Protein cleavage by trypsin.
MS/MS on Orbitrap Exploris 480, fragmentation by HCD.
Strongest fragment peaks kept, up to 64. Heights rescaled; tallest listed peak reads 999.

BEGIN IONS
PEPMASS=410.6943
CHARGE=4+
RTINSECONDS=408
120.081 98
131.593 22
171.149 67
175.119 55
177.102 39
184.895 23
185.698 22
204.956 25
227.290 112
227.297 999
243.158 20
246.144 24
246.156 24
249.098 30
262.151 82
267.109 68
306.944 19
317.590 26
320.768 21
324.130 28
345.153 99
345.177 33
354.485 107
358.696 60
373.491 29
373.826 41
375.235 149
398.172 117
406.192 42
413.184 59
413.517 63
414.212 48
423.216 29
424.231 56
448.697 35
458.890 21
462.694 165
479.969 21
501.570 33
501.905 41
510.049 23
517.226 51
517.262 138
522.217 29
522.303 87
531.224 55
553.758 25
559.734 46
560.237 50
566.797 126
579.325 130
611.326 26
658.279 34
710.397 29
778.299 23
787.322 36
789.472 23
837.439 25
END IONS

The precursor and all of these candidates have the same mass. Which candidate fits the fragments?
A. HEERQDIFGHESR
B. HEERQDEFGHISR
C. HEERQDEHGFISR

Choice C, HEERQDEHGFISR. Matches (b and y ions) = 6 for A, 9 for B and 15 for C.

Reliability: secure, 99%
What each peak is: 462.694 [b7^2] | 375.235 [y3] | 579.325 [y5] | 398.172 [b6^2] | 354.485 [b8^3] | 120.081 [imm(F)] | 522.303 [y4] | 262.151 [y2] | 267.109 [b2] | 358.696 [y6^2] | 531.224 [b8^2] | 175.119 [y1] | 560.237 [b9^2 iso1] | 414.212 [y7-H2O^2] | 559.734 [b9^2] | 406.192 [parent-H2O^4] | 501.905 [y12^3 iso1] | 501.570 [y12^3] | 249.098 [b2-H2O] | 423.216 [y7^2] | 522.217 [b8-H2O^2] | 373.491 [b9^3] | 324.130 [internal EHG]